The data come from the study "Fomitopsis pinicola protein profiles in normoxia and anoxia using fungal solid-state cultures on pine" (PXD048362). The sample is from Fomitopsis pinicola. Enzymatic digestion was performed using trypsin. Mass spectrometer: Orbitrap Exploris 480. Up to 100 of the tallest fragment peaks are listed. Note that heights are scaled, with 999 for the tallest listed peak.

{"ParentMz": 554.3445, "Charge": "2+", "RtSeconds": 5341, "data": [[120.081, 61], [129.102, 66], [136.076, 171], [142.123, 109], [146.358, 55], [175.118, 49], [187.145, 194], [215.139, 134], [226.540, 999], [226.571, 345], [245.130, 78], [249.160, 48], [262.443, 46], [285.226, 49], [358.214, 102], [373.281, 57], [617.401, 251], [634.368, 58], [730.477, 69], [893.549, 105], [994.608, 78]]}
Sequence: ITYLPFLLK - fairly high; else LTYLPFLLK - very low
Leucine and isoleucine cannot be told apart here.
Chemical formula: C57H90N10O12; Precursor error: +0.4 ppm; Order not fixed by the main ion series: I1-T2, Y3-L4, P5-F6, L7-K9
Fragment ions (top candidate):
y5 617.401
a2 187.145
imm Y 136.076
b2 215.139
y7 893.549
int(LPF) 358.214
y1-H2O 129.102
imm F 120.081
y3 373.281